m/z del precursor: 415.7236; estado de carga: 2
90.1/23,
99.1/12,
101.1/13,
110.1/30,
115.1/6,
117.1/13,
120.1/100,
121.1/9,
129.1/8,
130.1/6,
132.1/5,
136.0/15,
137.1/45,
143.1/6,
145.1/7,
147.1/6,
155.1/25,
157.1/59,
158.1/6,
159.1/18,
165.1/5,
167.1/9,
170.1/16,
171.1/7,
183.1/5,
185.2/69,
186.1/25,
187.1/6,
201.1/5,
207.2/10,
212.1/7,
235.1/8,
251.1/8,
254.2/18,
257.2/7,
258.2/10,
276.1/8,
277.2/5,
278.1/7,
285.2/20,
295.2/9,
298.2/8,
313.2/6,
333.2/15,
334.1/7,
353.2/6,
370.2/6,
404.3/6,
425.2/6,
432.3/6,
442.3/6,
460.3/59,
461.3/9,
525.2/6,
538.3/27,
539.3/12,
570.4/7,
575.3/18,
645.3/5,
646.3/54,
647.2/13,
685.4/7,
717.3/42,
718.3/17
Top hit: LAADFQR[Label:13C(6)15N(4)] (prob. 0.99)
Modifications: a heavy SILAC label on R7 | Formula: C30[13C]6H57N7[15N]4O11 | Monoisotopic mass: 829.4322 Da | Share of listed intensity explained: 46% | Bonds covered: 5 of 6 | Protein: E3 UFM1-protein ligase 1 (UFL1, O94874) | Order not shown by the fragments: Q6-R7
Fragment assignments:
immonium F 120.1
a2 157.1
b2-18 or y1-18 167.1
y1 or b2 185.2
y2-18 295.2
y2 313.2
b4-18 353.2
y3-18 442.3
y3 460.3
y3 iso1 461.3
y4 575.3
y5 646.3
y5 iso1 647.2
y6 717.3
y6 iso1 718.3

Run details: organism=Homo sapiens. The measurements were made on Orbitrap Fusion. The fragment scans are low resolution (about ±0.5 m/z).